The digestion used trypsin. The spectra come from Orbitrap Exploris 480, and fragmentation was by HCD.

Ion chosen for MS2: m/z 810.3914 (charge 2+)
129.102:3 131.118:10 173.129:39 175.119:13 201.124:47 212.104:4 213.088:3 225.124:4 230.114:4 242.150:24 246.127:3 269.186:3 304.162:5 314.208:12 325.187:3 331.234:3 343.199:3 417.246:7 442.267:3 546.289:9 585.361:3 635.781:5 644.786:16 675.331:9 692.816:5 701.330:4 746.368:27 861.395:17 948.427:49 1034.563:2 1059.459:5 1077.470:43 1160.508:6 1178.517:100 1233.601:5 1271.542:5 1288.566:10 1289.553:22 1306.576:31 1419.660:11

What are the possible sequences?
SLLQTESDAEELER (99%)

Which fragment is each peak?
y1 = 175.119, y2 = 304.162, y3 = 417.246, y4 = 546.289, y5 = 675.331, y6 = 746.368, y7 = 861.395, y8 = 948.427, y9 = 1077.470, y10 = 1178.517, y11 = 1306.576, y12 = 1419.660, b2 = 201.124, b3 = 314.208, b4 = 442.267, y9-H2O = 1059.459, y10-H2O = 1160.508, y11-H2O = 1288.566, y11-NH3 = 1289.553, y11-H2O++ = 644.786, y12-H2O++ = 701.330, a2 = 173.129, internal QT-H2O = 212.104, internal QT = 230.114, internal LQ = 242.150, internal LQT-H2O = 325.187, internal LQT = 343.199

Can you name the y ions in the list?
y1, y2, y3, y4, y5, y6, y7, y8, y9, y10, y11 and y12.

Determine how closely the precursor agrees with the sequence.
Calc. m/z 810.3916, error -0.2 ppm.

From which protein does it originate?
Centriolin (CNTRL, Q7Z7A1), residues 1469 to 1482.

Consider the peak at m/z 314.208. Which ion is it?
The m/z 314.208 peak is b3, meaning the first 3 residues (SLL), charge 1+.